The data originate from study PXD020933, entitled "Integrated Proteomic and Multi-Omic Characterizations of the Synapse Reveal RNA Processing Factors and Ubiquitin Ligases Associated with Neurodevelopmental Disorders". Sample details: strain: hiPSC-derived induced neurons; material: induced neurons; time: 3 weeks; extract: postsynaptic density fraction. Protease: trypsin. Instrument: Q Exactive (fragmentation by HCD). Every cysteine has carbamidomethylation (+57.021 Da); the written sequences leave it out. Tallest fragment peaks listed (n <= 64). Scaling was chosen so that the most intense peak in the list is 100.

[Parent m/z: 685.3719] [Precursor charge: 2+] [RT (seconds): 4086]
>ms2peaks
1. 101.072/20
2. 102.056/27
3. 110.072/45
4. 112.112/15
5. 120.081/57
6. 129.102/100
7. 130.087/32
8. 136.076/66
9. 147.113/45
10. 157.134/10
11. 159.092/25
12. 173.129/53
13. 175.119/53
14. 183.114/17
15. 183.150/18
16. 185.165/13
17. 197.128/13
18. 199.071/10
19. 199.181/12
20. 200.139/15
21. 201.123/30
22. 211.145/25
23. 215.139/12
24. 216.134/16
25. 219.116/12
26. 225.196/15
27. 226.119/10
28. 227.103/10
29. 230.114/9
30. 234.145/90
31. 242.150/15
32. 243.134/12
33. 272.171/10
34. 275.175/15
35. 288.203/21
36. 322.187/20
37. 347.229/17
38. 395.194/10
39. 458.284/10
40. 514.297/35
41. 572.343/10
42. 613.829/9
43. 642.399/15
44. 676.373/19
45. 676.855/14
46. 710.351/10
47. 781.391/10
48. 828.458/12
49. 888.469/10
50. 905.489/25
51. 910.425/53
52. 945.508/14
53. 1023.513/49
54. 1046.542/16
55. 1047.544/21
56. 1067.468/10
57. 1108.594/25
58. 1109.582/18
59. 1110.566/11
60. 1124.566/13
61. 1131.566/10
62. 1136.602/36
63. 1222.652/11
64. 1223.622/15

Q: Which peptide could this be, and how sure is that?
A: [-17.0265]-QDLDRGLELISK
ID confidence: secure, 99%

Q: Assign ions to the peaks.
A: {"129.102": "y1-H2O", "234.145": "y2", "910.425": "b8", "1023.513": "b9", "147.113": "y1", "1136.602": "b10", "130.087": "y1-NH3", "102.056": "E immonium", "1108.594": "a10", "101.072": "Q immonium", "676.373": "precursor-H2O^2", "347.229": "y3", "216.134": "y2-H2O", "1223.622": "b11", "676.855": "precursor-NH3^2", "458.284": "y8^2", "781.391": "b7", "572.343": "y10^2", "199.071": "a2"}